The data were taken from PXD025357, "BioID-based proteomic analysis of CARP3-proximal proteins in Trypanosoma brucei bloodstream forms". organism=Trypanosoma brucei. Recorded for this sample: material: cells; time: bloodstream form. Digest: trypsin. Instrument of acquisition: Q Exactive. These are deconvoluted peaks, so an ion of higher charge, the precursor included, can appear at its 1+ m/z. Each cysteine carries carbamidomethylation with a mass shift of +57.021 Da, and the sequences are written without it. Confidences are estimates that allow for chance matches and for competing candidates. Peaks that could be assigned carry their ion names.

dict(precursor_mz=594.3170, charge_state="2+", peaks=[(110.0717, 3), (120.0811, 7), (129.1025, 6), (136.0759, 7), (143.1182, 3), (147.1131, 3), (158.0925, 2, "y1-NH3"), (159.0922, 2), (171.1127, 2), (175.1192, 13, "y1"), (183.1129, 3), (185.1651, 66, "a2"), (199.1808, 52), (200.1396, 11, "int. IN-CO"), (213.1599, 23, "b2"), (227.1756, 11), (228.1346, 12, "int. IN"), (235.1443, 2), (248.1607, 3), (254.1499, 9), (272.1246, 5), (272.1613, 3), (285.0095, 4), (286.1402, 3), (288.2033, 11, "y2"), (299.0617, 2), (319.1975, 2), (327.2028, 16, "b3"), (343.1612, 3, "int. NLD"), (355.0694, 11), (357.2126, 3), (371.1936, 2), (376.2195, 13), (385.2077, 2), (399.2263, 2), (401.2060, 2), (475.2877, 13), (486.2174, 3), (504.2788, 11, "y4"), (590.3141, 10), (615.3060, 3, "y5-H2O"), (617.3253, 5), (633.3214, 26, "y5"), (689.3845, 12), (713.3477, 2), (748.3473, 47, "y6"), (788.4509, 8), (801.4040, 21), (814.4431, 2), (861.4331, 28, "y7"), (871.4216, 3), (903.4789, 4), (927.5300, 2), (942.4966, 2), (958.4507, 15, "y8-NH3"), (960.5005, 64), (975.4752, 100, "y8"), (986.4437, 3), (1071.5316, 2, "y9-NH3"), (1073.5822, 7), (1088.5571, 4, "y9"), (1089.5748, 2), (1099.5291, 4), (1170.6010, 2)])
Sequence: VINLDESELR
Conf.: 0.99
Mods: none
Formula: C50H86N14O19
Monoisotopic mass: 1186.6194 Da
Bond coverage: 8 of 9
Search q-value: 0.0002
Protein match: Amidinotransferase (Tb04.2L9.440, Q581V1)
Taxon: Trypanosoma brucei
Precursor neutral mass: 1186.619 Da
Stretches of unproven order: S7-E8